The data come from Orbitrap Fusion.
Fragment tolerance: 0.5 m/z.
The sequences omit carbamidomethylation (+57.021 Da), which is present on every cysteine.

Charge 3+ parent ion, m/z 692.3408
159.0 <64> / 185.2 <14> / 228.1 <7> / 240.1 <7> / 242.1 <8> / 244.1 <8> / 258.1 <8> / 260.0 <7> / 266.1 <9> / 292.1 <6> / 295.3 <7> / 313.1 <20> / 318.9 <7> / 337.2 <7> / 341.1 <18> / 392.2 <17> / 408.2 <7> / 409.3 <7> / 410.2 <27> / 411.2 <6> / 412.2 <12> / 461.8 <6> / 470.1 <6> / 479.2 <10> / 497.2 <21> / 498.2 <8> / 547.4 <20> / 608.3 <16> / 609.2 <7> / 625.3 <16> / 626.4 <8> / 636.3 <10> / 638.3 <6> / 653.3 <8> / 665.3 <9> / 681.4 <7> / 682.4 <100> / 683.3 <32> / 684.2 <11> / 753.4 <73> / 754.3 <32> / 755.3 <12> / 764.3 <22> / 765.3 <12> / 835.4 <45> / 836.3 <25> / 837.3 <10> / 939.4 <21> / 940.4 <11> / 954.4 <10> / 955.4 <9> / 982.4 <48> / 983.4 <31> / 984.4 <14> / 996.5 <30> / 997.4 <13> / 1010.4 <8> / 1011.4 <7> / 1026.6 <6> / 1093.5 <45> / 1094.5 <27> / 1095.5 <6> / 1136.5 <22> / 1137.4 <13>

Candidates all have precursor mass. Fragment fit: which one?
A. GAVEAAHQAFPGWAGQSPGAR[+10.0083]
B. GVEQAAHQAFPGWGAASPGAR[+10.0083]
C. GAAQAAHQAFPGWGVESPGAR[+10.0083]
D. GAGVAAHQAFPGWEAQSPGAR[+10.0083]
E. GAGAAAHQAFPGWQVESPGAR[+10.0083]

Choice A, GAVEAAHQAFPGWAGQSPGAR[+10.0083]. Matched b and y ions per candidate: 19 for A, 9 for B, 7 for C, 6 for D and 5 for E.

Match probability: 0.99
Fragment matches: 185.2: y1, 313.1: y3, 410.2: y4, 497.2: y5, 625.3: y6, 682.4: y7, 753.4: y8, 939.4: y9, 470.1: y9++, 996.5: y10, 1093.5: y11, 547.4: y11++, 228.1: b3, 636.3: b7, 764.3: b8, 835.4: b9, 982.4: b10, 1136.5: b12, 392.2: y4-H2O, 479.2: y5-H2O, 665.3: y7-NH3, 608.3: y6-NH3 or a7, 159.0: imm. W, 411.2: y4 iso1, 498.2: y5 iso1, 626.4: y6 iso1, 683.3: y7 iso1, 754.3: y8 iso1, 765.3: b8 iso1, 836.3: b9 iso1, 940.4: y9 iso1, 983.4: b10 iso1, 997.4: y10 iso1, 1094.5: y11 iso1, 1137.4: b12 iso1